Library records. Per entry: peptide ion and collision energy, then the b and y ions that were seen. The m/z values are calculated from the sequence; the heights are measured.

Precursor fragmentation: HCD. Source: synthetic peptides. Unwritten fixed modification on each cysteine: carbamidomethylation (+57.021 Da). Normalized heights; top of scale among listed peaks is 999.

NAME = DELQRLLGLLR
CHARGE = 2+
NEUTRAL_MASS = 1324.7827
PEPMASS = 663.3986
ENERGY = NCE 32
#ProductMz, I, annotation
175.119, 306, y1
245.077, 129, b2
288.203, 38, y2
358.161, 32, b3
401.287, 12, y3
420.793, 19, y7++
458.309, 106, y4
463.259, 13, b8++
484.822, 26, y8++
486.219, 9, b4
519.801, 10, b9++
541.364, 361, y9++
571.393, 77, y5
605.885, 999, y10++
642.321, 26, b5
684.477, 138, y6
755.405, 26, b6
868.489, 48, b7
925.510, 55, b8
1038.594, 96, b9
1151.678, 121, b10
$$$$

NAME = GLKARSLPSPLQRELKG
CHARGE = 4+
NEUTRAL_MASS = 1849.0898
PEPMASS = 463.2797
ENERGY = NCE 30
#ProductMz, I, annotation
171.113, 160, b2
204.134, 141, y2
263.677, 44, b5++
275.176, 13, b8+++
307.193, 44, b6++
317.218, 63, y3
363.735, 199, b7++
375.552, 142, y10+++
412.261, 70, b8++
422.256, 21, y7++
455.777, 390, b9++
470.782, 385, y8++
494.291, 59, y13+++
504.303, 101, b10++
511.967, 305, b14+++
514.298, 152, y9++
517.970, 380, y14+++
549.662, 181, b15+++
560.669, 999, y15+++
560.846, 26, b11++
562.825, 384, y10++
598.363, 17, y16+++
602.362, 27, y5
613.378, 32, b6
662.883, 19, y12++
726.462, 120, b7
730.421, 93, y6
767.447, 60, b14++
843.505, 41, y7
940.557, 94, y8
1027.589, 20, y9
$$$$

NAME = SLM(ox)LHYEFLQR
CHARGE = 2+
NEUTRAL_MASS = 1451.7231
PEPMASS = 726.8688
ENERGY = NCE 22
#ProductMz, I, annotation
175.119, 218, y1
201.123, 63, b2
303.178, 137, y2
348.159, 471, b3
416.262, 96, y3
461.243, 160, b4
496.751, 199, y7++
553.293, 151, y8++
563.330, 294, y4
598.302, 525, b5
626.811, 999, y9++
683.353, 90, y10++
692.373, 415, y5
761.365, 227, b6
855.436, 904, y6
890.408, 161, b7
992.495, 739, y7
1037.476, 96, b8
1105.579, 333, y8
1150.560, 76, b9
1252.614, 52, y9
1278.619, 109, b10
$$$$